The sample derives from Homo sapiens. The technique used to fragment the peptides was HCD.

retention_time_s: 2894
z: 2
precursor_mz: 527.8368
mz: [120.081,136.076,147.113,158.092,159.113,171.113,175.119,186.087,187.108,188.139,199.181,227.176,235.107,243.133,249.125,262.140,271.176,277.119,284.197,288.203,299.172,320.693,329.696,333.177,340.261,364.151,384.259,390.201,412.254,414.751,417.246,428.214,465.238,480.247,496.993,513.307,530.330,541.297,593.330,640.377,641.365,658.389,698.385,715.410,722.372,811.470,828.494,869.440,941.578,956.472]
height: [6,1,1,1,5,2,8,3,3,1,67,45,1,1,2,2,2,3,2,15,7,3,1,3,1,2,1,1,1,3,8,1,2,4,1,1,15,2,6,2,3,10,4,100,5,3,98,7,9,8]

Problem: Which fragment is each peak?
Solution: y1 +R 175.119 | y2 +L 288.203 | y3 +E 417.246 | y4 +I 530.330 | y5 +Q 658.389 | y5++ 329.696 | y6 +G 715.410 | y7 +I 828.494 | y7++ 414.751 | y8 +L 941.578 | b2 +LL 227.176 | b3 +I 340.261 | y1-NH3 158.092 | y2-NH3 271.176 | y4-NH3 513.307 | y5-H2O 640.377 | y5-NH3 641.365 | y5-H2O++ 320.693 | y6-NH3 698.385 | y7-NH3 811.470 | a2 199.181 | int IG 171.113 | int GQ 186.087 | int IE 243.133 | int LIG 284.197 | int IGQ 299.172 | int LIGQ 412.254 | int GQIE 428.214

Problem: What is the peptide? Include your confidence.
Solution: LLIGQIELR
Confidence: confident, 99%
Not ruled out: -

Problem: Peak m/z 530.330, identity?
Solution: The ion at m/z 530.330 is y4, corresponding to the last 4 residues (IELR), charge 1+.